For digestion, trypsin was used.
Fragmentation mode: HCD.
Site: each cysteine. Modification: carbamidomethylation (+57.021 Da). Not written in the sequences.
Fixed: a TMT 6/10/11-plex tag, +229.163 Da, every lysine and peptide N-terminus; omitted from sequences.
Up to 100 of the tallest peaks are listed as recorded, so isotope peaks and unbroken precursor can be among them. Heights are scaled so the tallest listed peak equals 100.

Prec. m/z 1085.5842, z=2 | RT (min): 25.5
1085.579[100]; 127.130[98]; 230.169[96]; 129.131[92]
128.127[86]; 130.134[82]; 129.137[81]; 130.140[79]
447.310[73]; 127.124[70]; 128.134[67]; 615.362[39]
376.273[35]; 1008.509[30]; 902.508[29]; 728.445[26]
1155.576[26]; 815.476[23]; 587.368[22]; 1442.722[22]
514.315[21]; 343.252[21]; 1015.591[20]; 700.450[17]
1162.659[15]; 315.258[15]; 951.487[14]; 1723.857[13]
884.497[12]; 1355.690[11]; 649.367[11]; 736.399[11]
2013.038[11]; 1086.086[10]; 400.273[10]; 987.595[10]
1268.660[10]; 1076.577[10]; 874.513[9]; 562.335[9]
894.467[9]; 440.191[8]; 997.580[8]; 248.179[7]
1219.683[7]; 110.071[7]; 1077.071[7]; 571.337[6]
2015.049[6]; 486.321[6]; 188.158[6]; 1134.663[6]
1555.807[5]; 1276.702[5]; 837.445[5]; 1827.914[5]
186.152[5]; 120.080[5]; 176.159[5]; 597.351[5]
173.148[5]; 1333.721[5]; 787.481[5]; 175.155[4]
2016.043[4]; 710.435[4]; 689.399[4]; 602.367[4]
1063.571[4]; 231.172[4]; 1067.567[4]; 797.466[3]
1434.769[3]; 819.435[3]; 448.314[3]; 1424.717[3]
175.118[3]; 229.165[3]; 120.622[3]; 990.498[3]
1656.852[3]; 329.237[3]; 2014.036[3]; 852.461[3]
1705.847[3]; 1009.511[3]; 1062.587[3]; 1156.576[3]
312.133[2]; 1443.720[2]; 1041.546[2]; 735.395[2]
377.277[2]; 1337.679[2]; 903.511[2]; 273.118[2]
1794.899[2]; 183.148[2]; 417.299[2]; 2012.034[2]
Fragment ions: [(120.080, "imm(F)"), (127.124, "reporter"), (127.130, "reporter"), (128.127, "reporter"), (128.134, "reporter"), (129.131, "reporter"), (129.137, "reporter"), (130.134, "reporter"), (130.140, "reporter"), (230.169, "intact tag"), (231.172, "intact tag 13C"), (273.118, "int(GNT)"), (315.258, "a1"), (343.252, "b1"), (376.273, "y1"), (377.277, "y1 13C"), (400.273, "b2"), (447.310, "y2"), (448.314, "y2 13C"), (486.321, "a3"), (514.315, "b3"), (562.335, "y3"), (587.368, "a4"), (597.351, "b4-H2O"), (615.362, "b4"), (649.367, "y4"), (700.450, "a5"), (710.435, "b5-H2O"), (728.445, "b5"), (736.399, "y5"), (787.481, "a6"), (797.466, "b6-H2O"), (815.476, "b6"), (819.435, "y6-H2O"), (837.445, "y6"), (874.513, "a7"), (884.497, "b7-H2O"), (894.467, "y7"), (902.508, "b7"), (903.511, "b7 13C"), (951.487, "y8"), (987.595, "a8"), (990.498, "y9-H2O"), (997.580, "b8-H2O"), (1008.509, "y9"), (1009.511, "y9 13C"), (1015.591, "b8"), (1076.577, "prec-H2O^2"), (1077.071, "prec-H2O^2 13C"), (1085.579, "prec^2"), (1086.086, "prec^2 13C"), (1134.663, "a9"), (1155.576, "y10"), (1156.576, "y10 13C"), (1162.659, "b9"), (1219.683, "b10"), (1268.660, "y11"), (1276.702, "b11"), (1333.721, "b12"), (1337.679, "y12-H2O"), (1355.690, "y12"), (1424.717, "y13-H2O"), (1434.769, "b13"), (1442.722, "y13"), (1443.720, "y13 13C"), (1555.807, "y14"), (1656.852, "y15"), (1705.847, "b16-H2O"), (1723.857, "b16"), (1794.899, "b17"), (1827.914, "y17")]
Proposed peptide: LGNTISSLFGGGTSSDAK
Posterior probability: 99%
Other contenders: n/a
Mods: only the fixed ones
Chemical formula: C88[13C]8H158N22[15N]2O32
Cleavages seen: 17 of 17
Order not shown by the fragments: none